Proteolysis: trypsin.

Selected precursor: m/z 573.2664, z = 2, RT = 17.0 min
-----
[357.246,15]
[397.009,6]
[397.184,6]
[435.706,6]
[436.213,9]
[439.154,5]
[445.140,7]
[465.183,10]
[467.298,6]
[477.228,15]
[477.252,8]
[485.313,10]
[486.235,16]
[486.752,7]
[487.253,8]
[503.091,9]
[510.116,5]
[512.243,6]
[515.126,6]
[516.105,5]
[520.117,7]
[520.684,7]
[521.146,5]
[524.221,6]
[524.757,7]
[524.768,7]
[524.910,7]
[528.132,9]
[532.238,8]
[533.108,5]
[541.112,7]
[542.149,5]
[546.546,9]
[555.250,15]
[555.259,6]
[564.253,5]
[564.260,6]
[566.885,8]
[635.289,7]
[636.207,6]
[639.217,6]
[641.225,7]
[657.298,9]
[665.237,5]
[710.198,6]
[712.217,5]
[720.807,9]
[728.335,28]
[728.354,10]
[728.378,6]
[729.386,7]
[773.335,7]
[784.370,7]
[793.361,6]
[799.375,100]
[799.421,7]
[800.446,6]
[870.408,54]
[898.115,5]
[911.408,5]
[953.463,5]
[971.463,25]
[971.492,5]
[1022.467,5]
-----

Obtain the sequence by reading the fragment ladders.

Precursor record: m/z 573.2664 | charge 2+ | neutral mass 1144.518 Da.

y series, C-terminal end first, starting from the mass of water plus a proton (19.018):
y 357.246: +338.228 = an unread stretch
y 485.313: +128.067 = Q
y 728.335: +243.022 = Y(+79.97)
y 799.375: +71.040 = A
y 870.408: +71.033 = A
y 971.463: +101.055 = T
Final y -> MH+: 174.06 = tentatively S + S

From these steps alone: <gap 174.06>TAAY(ph)Q<gap 338.228>.

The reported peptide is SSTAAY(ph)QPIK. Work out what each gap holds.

174.06 = SS (calculated 174.064)
338.228 = PIK (calculated 338.232)
Total: 1144.517 Da calculated, 1144.518 Da from the precursor.

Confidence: 0.99
Fragment assignments: 357.246 (y3), 485.313 (y4), 728.335 (y5), 799.375 (y6), 870.408 (y7), 435.706 (y7 2+), 971.463 (y8), 486.235 (y8 2+), 467.298 (y4-H2O), 953.463 (y8-H2O), 477.228 (y8-H2O 2+), 564.260 (p-H2O 2+)